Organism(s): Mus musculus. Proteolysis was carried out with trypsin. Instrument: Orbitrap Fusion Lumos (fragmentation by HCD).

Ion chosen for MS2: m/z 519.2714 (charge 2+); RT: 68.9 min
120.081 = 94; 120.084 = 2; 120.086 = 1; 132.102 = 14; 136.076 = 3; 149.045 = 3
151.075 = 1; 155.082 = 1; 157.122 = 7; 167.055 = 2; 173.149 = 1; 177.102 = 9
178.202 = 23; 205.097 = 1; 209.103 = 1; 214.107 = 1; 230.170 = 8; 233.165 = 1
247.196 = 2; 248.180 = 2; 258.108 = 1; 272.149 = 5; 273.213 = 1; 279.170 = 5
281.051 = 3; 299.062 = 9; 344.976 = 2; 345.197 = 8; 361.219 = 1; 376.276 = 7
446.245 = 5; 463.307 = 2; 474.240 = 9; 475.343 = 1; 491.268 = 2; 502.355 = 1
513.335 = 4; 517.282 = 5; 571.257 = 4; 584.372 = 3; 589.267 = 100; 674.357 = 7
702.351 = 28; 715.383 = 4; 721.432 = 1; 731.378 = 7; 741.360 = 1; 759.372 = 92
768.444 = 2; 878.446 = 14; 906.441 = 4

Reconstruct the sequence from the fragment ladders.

The precursor at m/z 519.2714 with charge 2+ has a neutral mass of 1036.528 Da.

The b ladder begins at 1.007 (a proton) and is read from the N-terminus:
b1 345.197: +344.190 = D with the terminal +229.16
b2 474.240: +129.043 = E
b3 589.267: +115.027 = D
b4 702.351: +113.084 = L/I
b5 759.372: +57.021 = G
b6 906.441: +147.069 = F
MH+ minus water minus the last b ion: 113.08 = L/I

Result: (+229.16)-DEDLGFL, 1036.528 Da (calculated). The mass differences alone cannot distinguish L from I.

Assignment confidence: 0.95
Fragment ions:
immonium F	120.081
y1	132.102
int. GF-CO	177.102
int. GF	205.097
cleaved tag	230.170
y2	279.170
b1	345.197
a2	446.245
b2	474.240
b3-H2O	571.257
b3	589.267
a4	674.357
b4	702.351
a5	731.378
b5-H2O	741.360
b5	759.372
a6	878.446
b6	906.441